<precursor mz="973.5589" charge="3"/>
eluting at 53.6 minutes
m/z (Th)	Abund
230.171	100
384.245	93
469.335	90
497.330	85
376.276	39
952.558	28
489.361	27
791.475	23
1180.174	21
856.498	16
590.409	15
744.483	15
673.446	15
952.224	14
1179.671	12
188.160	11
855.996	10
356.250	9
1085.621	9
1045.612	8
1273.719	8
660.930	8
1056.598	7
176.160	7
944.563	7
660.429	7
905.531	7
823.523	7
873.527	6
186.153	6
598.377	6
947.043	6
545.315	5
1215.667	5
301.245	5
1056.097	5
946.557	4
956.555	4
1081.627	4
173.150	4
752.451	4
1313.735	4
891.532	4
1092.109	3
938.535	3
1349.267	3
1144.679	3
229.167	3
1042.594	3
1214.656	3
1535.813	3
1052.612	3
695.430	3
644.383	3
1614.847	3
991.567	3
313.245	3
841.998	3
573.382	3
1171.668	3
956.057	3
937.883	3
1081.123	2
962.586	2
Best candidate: (tmt)-PGIPTGPIK(tmt)FDEVTAEAM(ox)TLK(tmt) - 0.99
Modifications: a TMT 6/10/11-plex tag on the N-terminus, a TMT 6/10/11-plex tag on K9, oxidation on M18 and a TMT 6/10/11-plex tag on K21
Formula: C124[13C]12H223N26[15N]3O38S
Calculated mass: 2917.6443 Da
Mass error: +3.6 ppm
Explained intensity: 82%
Bond coverage: 15 of 20
Source protein: Titin (Ttn, A2ASS6)
Order taken from the database: P1-G2, P4-T5, P7-I8, F10-D11, A17-M18
Explained peaks: 230.171 = intact tag, 384.245 = b2, 469.335 = a3, 497.330 = b3, 376.276 = y1, 952.558 = precursor-CH4SO^3 13C, 489.361 = y2, 791.475 = b11^2, 856.498 = b12^2 13C, 590.409 = y3, 744.483 = y5-CH4SO, 673.446 = y4-CH4SO, 952.224 = precursor-CH4SO^3, 855.996 = b12^2, 356.250 = a2, 1045.612 = y8-CH4SO, 1273.719 = y10-CH4SO, 660.930 = b9^2 13C, 1056.598 = b16^2 13C, 944.563 = y7-CH4SO, 660.429 = b9^2, 905.531 = b13^2, 823.523 = int. PTGPIK(tmt), 873.527 = y6-CH4SO, 947.043 = b14-H2O^2, 1056.097 = b16^2, 956.555 = b14^2 13C, 752.451 = b6, 1144.679 = y9-CH4SO, 1535.813 = y12-CH4SO, 695.430 = b5, 991.567 = b15^2, 573.382 = y3-NH3, 956.057 = b14^2, 962.586 = b8

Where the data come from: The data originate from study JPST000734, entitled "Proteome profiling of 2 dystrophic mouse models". The biological material was derived from Mus musculus. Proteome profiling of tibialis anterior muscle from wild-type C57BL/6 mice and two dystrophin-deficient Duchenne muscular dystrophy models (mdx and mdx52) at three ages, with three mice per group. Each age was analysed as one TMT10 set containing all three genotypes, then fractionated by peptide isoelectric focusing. Protease used: trypsin. Spectra from Q Exactive, fragmentation method HCD.